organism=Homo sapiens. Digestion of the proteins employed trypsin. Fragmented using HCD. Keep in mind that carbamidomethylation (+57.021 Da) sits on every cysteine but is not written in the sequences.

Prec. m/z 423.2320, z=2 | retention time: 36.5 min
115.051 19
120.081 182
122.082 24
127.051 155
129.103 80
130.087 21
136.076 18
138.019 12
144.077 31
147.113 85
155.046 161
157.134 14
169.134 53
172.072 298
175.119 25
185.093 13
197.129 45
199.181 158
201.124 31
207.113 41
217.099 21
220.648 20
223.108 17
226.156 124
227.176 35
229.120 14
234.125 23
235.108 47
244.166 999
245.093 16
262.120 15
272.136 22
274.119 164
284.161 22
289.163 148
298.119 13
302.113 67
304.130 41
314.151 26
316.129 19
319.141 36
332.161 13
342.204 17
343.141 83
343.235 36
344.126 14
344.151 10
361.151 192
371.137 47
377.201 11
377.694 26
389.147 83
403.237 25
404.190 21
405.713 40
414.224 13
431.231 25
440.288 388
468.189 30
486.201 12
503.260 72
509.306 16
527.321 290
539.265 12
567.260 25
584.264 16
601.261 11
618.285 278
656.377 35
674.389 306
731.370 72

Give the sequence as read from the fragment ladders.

Charge 2+ and m/z 423.2320 put the neutral mass of the precursor at 844.449 Da.

From the C-terminus, the y series, with water plus one proton (19.018) as its origin:
y1 147.113: +128.095 = K
y2 244.166: +97.053 = P
y3 343.235: +99.069 = V
y4 440.288: +97.053 = P
y5 527.321: +87.033 = S
y6 674.389: +147.068 = F
The whole peptide (MH+) lies 171.07 above the last y ion, matching a gap that may be G + N (this step gives no order)

Stepping through the b ions from the N-terminus, beginning from a proton (1.007):
b2 172.072: +171.065 = a gap that may be G + N (this step gives no order)
b3 319.141: +147.069 = F

From these steps alone: [171.065]FSPVPK.

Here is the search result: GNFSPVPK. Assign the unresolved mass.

171.065 = GN (calculated 171.064)
Whole peptide: calculated 844.444 Da, measured 844.449.

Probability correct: 99%
Peak assignments: 120.081 Imm-F | 129.103 y1-H2O | 130.087 y1-NH3 | 144.077 a2 | 147.113 y1 | 155.046 b2-NH3 | 169.134 internal PV-CO | 172.072 b2 | 185.093 internal SP | 197.129 internal PV | 207.113 internal FS-CO | 217.099 internal FS-H2O | 220.648 y4^2+ | 226.156 y2-H2O | 234.125 internal NF-CO | 235.108 internal FS | 244.166 y2 | 262.120 internal NF | 284.161 internal SPV | 302.113 b3-NH3 | 314.151 internal FSP-H2O | 319.141 b3 | 332.161 internal FSP | 343.235 y3 | 389.147 b4-NH3 | 414.224 prec-H2O^2+ | 431.231 internal FSPV | 440.288 y4 | 486.201 b5-NH3 | 509.306 y5-H2O | 527.321 y5 | 656.377 y6-H2O | 674.389 y6